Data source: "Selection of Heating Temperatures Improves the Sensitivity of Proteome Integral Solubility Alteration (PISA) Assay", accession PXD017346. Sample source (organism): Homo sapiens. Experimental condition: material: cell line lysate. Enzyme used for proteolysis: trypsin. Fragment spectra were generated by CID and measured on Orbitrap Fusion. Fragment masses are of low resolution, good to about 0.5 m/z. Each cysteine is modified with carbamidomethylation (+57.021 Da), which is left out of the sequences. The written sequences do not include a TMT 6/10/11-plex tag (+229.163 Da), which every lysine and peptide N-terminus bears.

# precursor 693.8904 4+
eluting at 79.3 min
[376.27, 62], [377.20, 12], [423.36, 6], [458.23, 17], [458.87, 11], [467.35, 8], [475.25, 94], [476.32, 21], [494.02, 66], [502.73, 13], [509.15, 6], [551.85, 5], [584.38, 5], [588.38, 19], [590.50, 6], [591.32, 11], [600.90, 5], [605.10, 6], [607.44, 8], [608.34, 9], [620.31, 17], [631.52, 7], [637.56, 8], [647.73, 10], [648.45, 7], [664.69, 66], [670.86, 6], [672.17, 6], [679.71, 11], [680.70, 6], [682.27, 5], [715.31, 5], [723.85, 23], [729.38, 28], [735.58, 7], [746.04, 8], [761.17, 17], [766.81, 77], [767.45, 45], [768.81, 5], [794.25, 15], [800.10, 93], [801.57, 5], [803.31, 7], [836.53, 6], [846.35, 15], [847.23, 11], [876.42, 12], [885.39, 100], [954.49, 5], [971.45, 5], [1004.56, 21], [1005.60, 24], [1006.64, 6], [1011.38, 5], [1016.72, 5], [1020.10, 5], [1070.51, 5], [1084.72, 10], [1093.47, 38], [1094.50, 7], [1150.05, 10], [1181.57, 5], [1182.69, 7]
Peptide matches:
* YNLPESAPLIYNSFAQFLVK (99%)
Molecular formula: C127[13C]8H204N26[15N]2O34 | Calculated monoisotopic mass: 2771.5304 Da | Mass error: +0.8 ppm | Intensity explained: 48% | Cleavages seen: 9 of 19 | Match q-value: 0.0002 | Source protein: 5'-nucleotidase domain-containing protein 1 (NT5DC1, Q5TFE4) | Location: 24-43 | Precursor neutral mass: 2771.532 Da | Stretches of unproven order: Y1-L3, P4-A7, N12-Q16
Interpreted peaks: y1 (376.27) | y1 M+1 (377.20) | y2-17 (458.23) | y2 (475.25) | y2 M+1 (476.32) | b7^2+ (502.73) | y3 (588.38) | b3 (620.31) | b10^2+ (664.69) | y10^2+ (723.85) | y4 (735.58) | b11^2+ (746.04) | y12^2+ (836.53) | b5 or b13^2+ (846.35) | y13-17^2+ or y13-18^2+ (876.42) | y13^2+ (885.39) | b7 (1004.56) | b17^2+ (1093.47) | b18^2+ (1150.05)